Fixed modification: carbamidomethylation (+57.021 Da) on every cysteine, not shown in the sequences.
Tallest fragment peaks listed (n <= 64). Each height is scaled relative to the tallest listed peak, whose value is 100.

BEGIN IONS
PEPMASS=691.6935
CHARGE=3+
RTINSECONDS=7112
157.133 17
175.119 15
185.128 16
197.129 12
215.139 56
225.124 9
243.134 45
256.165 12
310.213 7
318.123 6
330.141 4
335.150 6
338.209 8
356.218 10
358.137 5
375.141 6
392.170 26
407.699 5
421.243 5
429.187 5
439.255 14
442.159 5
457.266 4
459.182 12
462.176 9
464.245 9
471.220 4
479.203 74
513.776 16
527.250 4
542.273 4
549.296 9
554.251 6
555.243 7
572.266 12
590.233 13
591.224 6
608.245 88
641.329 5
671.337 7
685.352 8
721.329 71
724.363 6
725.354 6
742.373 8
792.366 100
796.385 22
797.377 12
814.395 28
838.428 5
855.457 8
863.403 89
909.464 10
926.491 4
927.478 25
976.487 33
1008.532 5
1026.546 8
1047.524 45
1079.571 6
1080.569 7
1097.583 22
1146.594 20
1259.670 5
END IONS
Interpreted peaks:
175.119 → y1 +R
335.150 → y2 +C
392.170 → y3 +G
479.203 → y4 +S
608.245 → y5 +E
721.329 → y6 +I
792.366 → y7 +A
863.403 → y8 +A
976.487 → y9 +L
1047.524 → y10 +A
1146.594 → y11 +V
1259.670 → y12 +L
243.134 → b2 +EL
356.218 → b3 +I
457.266 → b4 +T
685.352 → b7 +GGN
814.395 → b8 +E
927.478 → b9 +L
1026.546 → b10 +V
1097.583 → b11 +A
318.123 → y2-NH3
375.141 → y3-NH3
462.176 → y4-NH3
590.233 → y5-H2O
591.224 → y5-NH3
225.124 → b2-H2O
338.209 → b3-H2O
439.255 → b4-H2O
796.385 → b8-H2O
909.464 → b9-H2O
1008.532 → b10-H2O
1079.571 → b11-H2O
215.139 → a2
157.133 → int AL-CO
185.128 → int AL
256.165 → int ALA
330.141 → int TGGN
358.137 → int GGNE
1080.569 → b11-H2O 13C
Peptide: ELITGGNELVALAAIESGCR
P(correct): 99%
Calculated monoisotopic mass: 2072.0572 Da; Precursor error: +0.7 ppm; Bond coverage: 16 of 19; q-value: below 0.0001; Protein: 2-oxoglutarate-acceptor oxidoreductase subunit (oorA, A0AAI8MNW6); Location: 3-22; Precursor neutral mass: 2072.059 Da; Order not shown by the fragments: E1-L2, G5-N7

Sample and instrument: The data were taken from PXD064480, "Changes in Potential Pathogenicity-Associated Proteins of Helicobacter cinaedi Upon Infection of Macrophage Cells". Sample species: Helicobacter cinaedi CCUG 18818 = ATCC BAA-847. Experimental condition: strain: ATCC BAA-847. Protease: trypsin. The experiment used Q Exactive HF as its mass spectrometer.